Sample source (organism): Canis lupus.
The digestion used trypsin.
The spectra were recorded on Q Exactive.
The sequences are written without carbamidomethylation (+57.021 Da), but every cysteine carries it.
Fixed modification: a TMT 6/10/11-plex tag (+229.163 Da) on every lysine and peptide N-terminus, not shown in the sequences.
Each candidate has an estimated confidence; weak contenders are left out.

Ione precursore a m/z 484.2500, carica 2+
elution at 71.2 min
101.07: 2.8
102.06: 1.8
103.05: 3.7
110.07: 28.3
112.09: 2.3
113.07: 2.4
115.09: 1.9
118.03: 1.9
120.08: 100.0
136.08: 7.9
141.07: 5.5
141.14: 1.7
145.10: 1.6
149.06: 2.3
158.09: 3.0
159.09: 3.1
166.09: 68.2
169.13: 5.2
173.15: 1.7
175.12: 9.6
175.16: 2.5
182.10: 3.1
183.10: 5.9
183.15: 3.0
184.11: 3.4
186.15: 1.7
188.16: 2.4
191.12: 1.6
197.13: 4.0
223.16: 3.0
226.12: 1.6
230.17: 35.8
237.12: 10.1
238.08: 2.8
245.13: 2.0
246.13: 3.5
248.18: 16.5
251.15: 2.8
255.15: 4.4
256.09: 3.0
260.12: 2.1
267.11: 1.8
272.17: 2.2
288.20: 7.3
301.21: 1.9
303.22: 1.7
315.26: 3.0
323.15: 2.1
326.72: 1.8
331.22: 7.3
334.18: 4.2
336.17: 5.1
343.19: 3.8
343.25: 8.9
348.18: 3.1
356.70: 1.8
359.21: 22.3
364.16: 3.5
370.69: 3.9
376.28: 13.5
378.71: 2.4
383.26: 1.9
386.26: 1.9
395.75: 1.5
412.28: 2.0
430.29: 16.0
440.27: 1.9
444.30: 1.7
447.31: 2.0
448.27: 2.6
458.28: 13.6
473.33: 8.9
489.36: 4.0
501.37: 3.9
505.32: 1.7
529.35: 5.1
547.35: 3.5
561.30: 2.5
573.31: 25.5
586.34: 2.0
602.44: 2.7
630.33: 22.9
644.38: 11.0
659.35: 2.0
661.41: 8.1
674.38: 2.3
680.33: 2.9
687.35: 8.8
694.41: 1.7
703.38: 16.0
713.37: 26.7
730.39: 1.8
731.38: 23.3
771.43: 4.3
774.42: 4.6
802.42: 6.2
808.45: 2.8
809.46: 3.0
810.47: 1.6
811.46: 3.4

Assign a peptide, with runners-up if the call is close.
EVDGTAF - probable

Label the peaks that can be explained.
102.06 → immonium E
120.08 → immonium F
166.09 → y1
230.17 → tag ion
237.12 → y2
331.22 → a1
359.21 → b1
430.29 → a2
440.27 → b2-H2O
458.28 → b2
573.31 → b3
630.33 → b4
703.38 → a5
713.37 → b5-H2O
731.38 → b5
774.42 → a6
802.42 → b6

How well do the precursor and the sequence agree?
Expected m/z 484.2503; deviation -0.7 ppm.

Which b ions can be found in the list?
b1, b2, b3, b4, b5 and b6.